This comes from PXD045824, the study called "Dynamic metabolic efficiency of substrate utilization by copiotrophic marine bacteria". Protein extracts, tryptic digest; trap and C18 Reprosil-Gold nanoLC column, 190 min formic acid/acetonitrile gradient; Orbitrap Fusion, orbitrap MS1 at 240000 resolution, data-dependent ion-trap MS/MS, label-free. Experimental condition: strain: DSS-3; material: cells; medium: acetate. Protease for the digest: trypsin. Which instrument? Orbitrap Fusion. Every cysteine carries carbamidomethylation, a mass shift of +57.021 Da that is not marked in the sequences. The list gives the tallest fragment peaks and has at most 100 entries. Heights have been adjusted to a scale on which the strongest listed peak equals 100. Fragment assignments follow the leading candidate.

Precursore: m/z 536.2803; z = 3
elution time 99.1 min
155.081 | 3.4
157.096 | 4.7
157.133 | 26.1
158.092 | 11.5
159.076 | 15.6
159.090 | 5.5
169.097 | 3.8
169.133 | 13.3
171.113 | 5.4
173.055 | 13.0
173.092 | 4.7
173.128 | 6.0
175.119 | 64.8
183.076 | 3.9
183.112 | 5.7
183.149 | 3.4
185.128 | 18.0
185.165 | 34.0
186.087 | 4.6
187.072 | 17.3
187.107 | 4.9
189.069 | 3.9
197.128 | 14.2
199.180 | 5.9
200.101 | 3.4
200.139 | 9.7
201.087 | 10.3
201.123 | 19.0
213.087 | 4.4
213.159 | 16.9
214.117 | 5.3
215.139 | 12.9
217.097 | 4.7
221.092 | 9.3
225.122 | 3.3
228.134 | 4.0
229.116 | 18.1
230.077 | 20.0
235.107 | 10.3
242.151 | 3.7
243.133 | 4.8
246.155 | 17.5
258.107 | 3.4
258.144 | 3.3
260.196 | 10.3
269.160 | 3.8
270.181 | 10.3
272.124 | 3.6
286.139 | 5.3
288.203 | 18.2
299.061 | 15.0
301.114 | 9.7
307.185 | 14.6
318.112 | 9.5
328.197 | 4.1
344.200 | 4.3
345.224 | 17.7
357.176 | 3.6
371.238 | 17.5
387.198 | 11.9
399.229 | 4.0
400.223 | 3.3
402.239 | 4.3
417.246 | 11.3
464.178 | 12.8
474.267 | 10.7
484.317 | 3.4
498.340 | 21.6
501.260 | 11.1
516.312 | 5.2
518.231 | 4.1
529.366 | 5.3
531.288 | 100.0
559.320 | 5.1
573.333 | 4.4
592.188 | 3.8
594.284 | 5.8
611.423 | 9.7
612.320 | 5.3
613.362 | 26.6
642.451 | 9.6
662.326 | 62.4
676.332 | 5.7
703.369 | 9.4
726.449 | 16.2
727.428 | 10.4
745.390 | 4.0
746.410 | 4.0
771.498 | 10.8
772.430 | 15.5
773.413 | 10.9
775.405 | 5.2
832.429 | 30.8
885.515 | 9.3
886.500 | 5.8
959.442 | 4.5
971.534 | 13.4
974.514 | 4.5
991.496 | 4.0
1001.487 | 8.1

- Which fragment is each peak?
  175.12,y1
246.16,y2
345.22,y3
474.27,y4
531.29,y5
662.33,y6
213.16,b2
676.33,b7
775.41,b8
832.43,b9
158.09,y1-NH3
328.20,y3-NH3
185.17,a2
186.09,internal GAG
270.18,internal VGL
272.12,internal GDV
286.14,internal GEV
301.11,internal GAGD
318.11,internal MGE
357.18,internal GEVA

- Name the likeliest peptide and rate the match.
  LVYGAGDVGLMGEVAR
Certainty: 99%

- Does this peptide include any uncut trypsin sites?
  No.

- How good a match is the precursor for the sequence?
  Error in ppm: +0.4 (calculated m/z 536.2801).

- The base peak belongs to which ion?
  m/z 531.288 represents y5, namely the last 5 residues (GEVAR), charge 1+.